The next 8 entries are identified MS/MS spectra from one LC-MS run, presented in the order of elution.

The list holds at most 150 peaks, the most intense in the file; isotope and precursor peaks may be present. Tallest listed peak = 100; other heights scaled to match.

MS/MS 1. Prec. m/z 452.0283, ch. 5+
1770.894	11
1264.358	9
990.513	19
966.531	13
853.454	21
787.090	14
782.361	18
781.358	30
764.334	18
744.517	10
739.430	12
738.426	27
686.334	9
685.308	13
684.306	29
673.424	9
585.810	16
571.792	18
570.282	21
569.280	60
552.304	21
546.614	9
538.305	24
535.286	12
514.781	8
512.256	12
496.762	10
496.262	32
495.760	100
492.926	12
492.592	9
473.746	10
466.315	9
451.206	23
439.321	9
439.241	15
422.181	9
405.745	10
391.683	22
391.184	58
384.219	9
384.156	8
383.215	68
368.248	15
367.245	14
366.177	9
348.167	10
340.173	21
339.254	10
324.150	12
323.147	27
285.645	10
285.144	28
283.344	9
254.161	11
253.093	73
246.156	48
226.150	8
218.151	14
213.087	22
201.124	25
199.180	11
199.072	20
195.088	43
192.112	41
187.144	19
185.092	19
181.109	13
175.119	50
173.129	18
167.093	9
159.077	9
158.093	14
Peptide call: HDLSGRPLNIKEDPDGEHAR
Certainty: very strong
Interpreted peaks: 175.119 is y1; 246.156 is y2; 383.215 is y3; 192.112 is y3^2; 512.256 is y4; 569.280 is y5; 285.144 is y5^2; 684.306 is y6; 781.358 is y7; 391.184 is y7^2; 253.093 is b2; 366.177 is b3; 990.513 is b9; 495.760 is b9^2; 552.304 is b10^2; 492.592 is b13^3; 158.093 is y1-NH3; 764.334 is y7-NH3; 348.167 is b3-H2O; 173.129 is int LS-CO; 185.092 is int DP-CO; 201.124 is int LS; 213.087 is int DP; 254.161 is int RP; 367.245 is int RPL; 285.645 is y5^2 M+1; 384.219 is y3 M+1; 391.683 is y7^2 M+1; 492.926 is b13^3 M+1; 496.262 is b9^2 M+1; 496.762 is b9^2 M+2; 570.282 is y5 M+1; 685.308 is y6 M+1; 782.361 is y7 M+1

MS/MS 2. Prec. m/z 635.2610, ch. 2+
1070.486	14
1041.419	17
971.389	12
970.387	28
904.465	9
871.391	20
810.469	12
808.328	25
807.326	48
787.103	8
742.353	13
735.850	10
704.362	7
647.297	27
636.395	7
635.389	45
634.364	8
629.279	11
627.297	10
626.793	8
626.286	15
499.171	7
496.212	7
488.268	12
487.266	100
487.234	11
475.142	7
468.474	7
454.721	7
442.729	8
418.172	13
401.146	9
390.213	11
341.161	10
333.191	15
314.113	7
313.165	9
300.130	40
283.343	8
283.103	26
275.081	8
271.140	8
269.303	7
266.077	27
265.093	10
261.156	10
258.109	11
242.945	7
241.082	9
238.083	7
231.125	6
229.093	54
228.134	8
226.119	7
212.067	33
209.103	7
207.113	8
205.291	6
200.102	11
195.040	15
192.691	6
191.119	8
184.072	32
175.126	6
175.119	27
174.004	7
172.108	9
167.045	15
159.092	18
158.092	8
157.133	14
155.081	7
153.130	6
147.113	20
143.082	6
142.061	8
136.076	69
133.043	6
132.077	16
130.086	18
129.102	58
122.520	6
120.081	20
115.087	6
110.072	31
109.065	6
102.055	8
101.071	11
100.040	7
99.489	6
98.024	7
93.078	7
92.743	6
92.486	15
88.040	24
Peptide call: NNAYC[Carbamidomethyl]C[Carbamidomethyl]PGWK
Certainty: very strong
Interpreted peaks: 147.113 is y1; 333.191 is y2; 390.213 is y3; 487.266 is y4; 647.297 is y5; 807.326 is y6; 970.387 is y7; 1041.419 is y8; 229.093 is b2; 300.130 is b3; 129.102 is y1-H2O; 130.086 is y1-NH3; 212.067 is b2-NH3; 283.103 is b3-NH3; 341.161 is int PGW; 475.142 is int C[Carbamidomethyl]C[Carbamidomethyl]PG; 133.043 is Imm-C(cam); 136.076 is Imm-Y; 159.092 is Imm-W; 488.268 is y4 M+1; 808.328 is y6 M+1; 971.389 is y7 M+1

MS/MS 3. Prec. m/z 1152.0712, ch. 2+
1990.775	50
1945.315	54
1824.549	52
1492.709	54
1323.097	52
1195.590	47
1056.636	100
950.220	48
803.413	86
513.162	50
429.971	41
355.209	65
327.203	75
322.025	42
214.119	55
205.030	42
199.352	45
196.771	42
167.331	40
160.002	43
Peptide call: NVIIWGNHSSTQYPDVHHAK
Certainty: strong
Interpreted peaks: 355.209 is y3; 803.413 is y7; 1195.590 is y10; 214.119 is b2; 327.203 is b3

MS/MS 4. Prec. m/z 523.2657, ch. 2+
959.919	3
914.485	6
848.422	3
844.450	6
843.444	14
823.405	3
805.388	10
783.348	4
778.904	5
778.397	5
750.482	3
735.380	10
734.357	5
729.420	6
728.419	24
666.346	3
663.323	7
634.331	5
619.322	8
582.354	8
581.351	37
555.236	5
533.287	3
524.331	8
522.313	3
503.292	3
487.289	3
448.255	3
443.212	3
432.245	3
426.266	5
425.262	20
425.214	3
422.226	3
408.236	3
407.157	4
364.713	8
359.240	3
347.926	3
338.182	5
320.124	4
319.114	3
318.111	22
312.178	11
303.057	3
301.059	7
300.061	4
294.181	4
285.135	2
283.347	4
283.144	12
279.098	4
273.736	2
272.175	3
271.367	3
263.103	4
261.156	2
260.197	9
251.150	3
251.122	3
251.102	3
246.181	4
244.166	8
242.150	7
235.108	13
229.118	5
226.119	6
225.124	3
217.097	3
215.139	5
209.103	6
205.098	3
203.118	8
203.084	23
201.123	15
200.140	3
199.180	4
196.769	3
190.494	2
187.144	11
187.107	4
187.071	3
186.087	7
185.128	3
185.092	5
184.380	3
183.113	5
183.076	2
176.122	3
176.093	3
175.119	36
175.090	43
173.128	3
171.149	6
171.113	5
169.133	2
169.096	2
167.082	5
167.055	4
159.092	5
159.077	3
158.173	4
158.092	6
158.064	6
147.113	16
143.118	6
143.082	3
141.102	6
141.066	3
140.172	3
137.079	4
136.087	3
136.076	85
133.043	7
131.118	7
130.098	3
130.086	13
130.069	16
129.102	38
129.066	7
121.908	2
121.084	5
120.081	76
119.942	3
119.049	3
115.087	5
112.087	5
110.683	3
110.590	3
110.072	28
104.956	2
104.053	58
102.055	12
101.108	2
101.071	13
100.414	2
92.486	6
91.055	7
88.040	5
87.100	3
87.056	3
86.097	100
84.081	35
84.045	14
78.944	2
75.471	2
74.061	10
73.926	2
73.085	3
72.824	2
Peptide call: MADFGVLHR
Certainty: very strong
Interpreted peaks: 175.119 is y1; 312.178 is y2; 425.262 is y3; 581.351 is y5; 728.419 is y6; 364.713 is y6^2; 843.444 is y7; 422.226 is y7^2; 914.485 is y8; 203.084 is b2; 318.111 is b3; 734.357 is b7; 158.092 is y1-NH3; 408.236 is y3-NH3; 175.090 is a2; 159.077 is int AD-CO; 187.071 is int AD; 205.098 is int FG; 235.108 is int DF-CO; 251.150 is int LH; 263.103 is int DF; 320.124 is int DFG; 86.097 is Imm-L/I; 88.040 is Imm-D; 104.053 is Imm-M; 110.072 is Imm-H; 112.087 is Imm-R-NH3; 120.081 is Imm-F; 87.100 is Imm-L/I M+1; 121.084 is Imm-F M+1; 176.093 is a2 M+1; 176.122 is y1 M+1; 319.114 is b3 M+1; 426.266 is y3 M+1; 582.354 is y5 M+1; 729.420 is y6 M+1; 844.450 is y7 M+1

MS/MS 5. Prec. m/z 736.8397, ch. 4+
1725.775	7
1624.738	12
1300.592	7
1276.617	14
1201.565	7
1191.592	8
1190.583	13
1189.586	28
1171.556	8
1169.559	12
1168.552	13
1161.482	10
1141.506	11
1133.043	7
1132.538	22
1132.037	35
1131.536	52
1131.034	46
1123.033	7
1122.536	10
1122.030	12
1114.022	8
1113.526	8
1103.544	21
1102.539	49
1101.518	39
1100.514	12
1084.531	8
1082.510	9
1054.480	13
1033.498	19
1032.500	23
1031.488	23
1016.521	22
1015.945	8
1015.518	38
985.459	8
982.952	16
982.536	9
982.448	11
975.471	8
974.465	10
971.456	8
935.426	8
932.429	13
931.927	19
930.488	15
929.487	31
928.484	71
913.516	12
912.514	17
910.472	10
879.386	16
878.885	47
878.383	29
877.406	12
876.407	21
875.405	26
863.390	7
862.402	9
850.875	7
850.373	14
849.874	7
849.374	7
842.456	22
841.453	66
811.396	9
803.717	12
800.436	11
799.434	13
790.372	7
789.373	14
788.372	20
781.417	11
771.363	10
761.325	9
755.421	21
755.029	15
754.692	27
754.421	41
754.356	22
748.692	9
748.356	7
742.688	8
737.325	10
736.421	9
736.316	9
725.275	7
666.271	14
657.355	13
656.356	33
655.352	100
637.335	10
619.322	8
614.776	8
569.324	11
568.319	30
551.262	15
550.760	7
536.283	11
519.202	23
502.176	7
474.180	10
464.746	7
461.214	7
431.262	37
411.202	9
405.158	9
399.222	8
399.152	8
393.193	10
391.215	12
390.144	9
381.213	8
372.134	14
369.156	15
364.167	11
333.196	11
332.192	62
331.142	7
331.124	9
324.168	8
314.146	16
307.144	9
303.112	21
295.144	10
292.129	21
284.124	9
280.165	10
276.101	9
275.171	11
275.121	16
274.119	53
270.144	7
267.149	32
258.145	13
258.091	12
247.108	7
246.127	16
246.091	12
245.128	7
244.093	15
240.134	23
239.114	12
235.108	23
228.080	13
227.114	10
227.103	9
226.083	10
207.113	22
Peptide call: GGMGSFFPSLTHTSSSSSSSSSSVSHVGGAK
Certainty: very strong
Interpreted peaks: 275.171 is y3; 332.192 is y4; 431.262 is y5; 568.319 is y6; 655.352 is y7; 754.421 is y8; 841.453 is y9; 928.484 is y10; 464.746 is y10^2; 1015.518 is y11; 1102.539 is y12; 1189.586 is y13; 1276.617 is y14; 1624.738 is y18; 1725.775 is y19; 863.390 is y19^2; 931.927 is y20^2; 982.448 is y21^2; 1131.034 is y24^2; 754.356 is y24^3; 246.091 is b3; 303.112 is b4; 390.144 is b5; 878.383 is b18^2; 258.145 is y3-NH3; 910.472 is y10-H2O; 1084.531 is y12-H2O; 1122.030 is y24-H2O^2; 228.080 is b3-H2O; 372.134 is b5-H2O; 519.202 is b6-H2O; 666.271 is b7-H2O; 207.113 is int SF-CO; 235.108 is int SF; 239.114 is int TH; 245.128 is int FP; 258.091 is int MGS-H2O; 267.149 is int FF-CO; 274.119 is int GSF-H2O; 276.101 is int MGS; 292.129 is int GSF; 295.144 is int FF; 324.168 is int VSH; 399.222 is int PSLT; 411.202 is int SVSH; 536.283 is int PSLTH; 637.335 is int PSLTHT; 275.121 is int GSF-H2O M+1; 333.196 is y4 M+1; 569.324 is y6 M+1; 656.356 is y7 M+1; 657.355 is y7 M+2; 754.692 is y24^3 M+1; 755.029 is y24^3 M+2; 755.421 is y8 M+1; 842.456 is y9 M+1; 878.885 is b18^2 M+1; 879.386 is b18^2 M+2; 929.487 is y10 M+1; 930.488 is y10 M+2; 932.429 is y20^2 M+1; 982.952 is y21^2 M+1; 1016.521 is y11 M+1; 1103.544 is y12 M+1; 1122.536 is y24-H2O^2 M+1; 1123.033 is y24-H2O^2 M+2; 1131.536 is y24^2 M+1; 1132.037 is y24^2 M+2; 1132.538 is y24^2 M+3; 1190.583 is y13 M+1; 1191.592 is y13 M+2

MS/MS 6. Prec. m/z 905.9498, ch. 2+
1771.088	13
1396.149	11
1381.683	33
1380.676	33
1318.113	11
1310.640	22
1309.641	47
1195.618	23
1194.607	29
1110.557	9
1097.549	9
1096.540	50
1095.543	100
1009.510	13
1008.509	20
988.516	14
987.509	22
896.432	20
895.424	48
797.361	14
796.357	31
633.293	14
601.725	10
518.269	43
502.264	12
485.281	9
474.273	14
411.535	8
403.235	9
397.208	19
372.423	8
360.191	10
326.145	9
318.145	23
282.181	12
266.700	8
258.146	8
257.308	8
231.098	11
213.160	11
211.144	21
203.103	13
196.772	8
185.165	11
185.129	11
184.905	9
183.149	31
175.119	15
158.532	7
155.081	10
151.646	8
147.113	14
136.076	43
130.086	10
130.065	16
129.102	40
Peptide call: YGPLADVSIVYDQQSR
Certainty: very strong
Interpreted peaks: 175.119 is y1; 518.269 is y4; 633.293 is y5; 796.357 is y6; 895.424 is y7; 1008.509 is y8; 1095.543 is y9; 1194.607 is y10; 1309.641 is y11; 1380.676 is y12; 318.145 is b3; 502.264 is b5; 474.273 is a5; 155.081 is int GP; 183.149 is int PL-CO; 185.129 is int LA; 185.165 is int IV-CO; 211.144 is int PL; 213.160 is int IV; 282.181 is int PLA; 397.208 is int PLAD; 136.076 is Imm-Y; 797.361 is y6 M+1; 896.432 is y7 M+1; 1009.510 is y8 M+1; 1096.540 is y9 M+1; 1097.549 is y9 M+2; 1195.618 is y10 M+1; 1310.640 is y11 M+1; 1381.683 is y12 M+1

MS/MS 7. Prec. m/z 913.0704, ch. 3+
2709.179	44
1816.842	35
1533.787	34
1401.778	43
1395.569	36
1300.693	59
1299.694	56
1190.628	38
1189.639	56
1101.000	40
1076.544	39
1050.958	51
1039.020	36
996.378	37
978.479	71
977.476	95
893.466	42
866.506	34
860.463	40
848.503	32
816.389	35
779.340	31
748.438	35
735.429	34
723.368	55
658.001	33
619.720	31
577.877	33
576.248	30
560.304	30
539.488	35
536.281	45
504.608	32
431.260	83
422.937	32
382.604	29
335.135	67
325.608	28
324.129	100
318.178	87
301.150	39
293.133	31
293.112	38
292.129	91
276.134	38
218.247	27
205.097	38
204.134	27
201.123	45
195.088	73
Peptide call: NGYGFVEFEDNRDADDAVYELNGK
Certainty: strong
Interpreted peaks: 204.134 is y2; 318.178 is y3; 431.260 is y4; 560.304 is y5; 723.368 is y6; 893.466 is y8; 335.135 is b3; 301.150 is y3-NH3

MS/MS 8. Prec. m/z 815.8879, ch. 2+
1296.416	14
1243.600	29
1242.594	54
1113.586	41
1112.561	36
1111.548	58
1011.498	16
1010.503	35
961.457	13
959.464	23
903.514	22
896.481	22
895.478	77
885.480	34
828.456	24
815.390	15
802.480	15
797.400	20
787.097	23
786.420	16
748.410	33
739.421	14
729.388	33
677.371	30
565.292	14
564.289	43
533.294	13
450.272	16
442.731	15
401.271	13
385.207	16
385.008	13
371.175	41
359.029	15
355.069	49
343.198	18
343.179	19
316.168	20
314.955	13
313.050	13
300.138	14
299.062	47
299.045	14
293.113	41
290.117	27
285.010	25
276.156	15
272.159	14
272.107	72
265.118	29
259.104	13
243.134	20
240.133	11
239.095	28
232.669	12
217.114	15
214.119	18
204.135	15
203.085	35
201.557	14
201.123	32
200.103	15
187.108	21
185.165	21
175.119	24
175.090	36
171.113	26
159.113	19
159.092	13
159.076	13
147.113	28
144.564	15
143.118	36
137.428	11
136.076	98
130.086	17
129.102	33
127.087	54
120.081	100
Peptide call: AMSVMTDFAIQFNR
Certainty: very strong
Interpreted peaks: 175.119 is y1; 564.289 is y4; 677.371 is y5; 748.410 is y6; 895.478 is y7; 1010.503 is y8; 1111.548 is y9; 1242.594 is y10; 203.085 is b2; 290.117 is b3; 272.107 is b3-H2O; 371.175 is b4-H2O; 175.090 is a2; 120.081 is Imm-F; 565.292 is y4 M+1; 896.481 is y7 M+1; 1011.498 is y8 M+1; 1112.561 is y9 M+1; 1243.600 is y10 M+1

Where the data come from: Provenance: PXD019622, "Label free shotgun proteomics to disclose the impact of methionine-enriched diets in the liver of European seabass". The sample comes from Dicentrarchus labrax. The digestion used trypsin. Acquisition instrument: Q Exactive.